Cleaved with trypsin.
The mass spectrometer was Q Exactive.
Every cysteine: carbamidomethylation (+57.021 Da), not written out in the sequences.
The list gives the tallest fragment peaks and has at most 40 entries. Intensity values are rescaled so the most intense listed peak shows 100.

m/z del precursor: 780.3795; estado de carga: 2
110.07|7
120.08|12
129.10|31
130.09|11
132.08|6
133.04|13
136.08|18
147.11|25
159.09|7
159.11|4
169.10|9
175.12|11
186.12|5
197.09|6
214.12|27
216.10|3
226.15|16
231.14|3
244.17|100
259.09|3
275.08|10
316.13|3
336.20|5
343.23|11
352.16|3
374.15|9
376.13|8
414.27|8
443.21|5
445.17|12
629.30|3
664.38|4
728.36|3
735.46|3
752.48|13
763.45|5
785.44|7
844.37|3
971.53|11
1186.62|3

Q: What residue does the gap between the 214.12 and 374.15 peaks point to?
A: The peaks are 160.03 apart, matching cysteine (C) with carbamidomethylation with residue mass 160.03.

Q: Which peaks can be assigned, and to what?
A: y2 at 244.17, y1-H2O at 129.10, b2 at 214.12, y1 at 147.11, y2-H2O at 226.15, immonium C(cam) at 133.04, WEE internal at 445.17, y1-NH3 at 130.09, y8 at 971.53, y3 at 343.23, NC internal at 275.08, b3 at 374.15, CSQ internal at 376.13, y4 at 414.27, immonium W at 159.09, y7 at 785.44, b2-NH3 at 197.09, EEIA internal at 443.21, a2 at 186.12, SQ internal at 216.10, EE internal at 259.09, y10 at 1186.62, WE internal at 316.13

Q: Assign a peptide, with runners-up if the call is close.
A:
* VNCSQWEEIAVPK	99%

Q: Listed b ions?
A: b2 and b3.

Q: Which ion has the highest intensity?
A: m/z 244.17: y2, the last 2 residues (PK), charge 1+.

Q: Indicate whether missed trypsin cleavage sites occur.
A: No missed sites.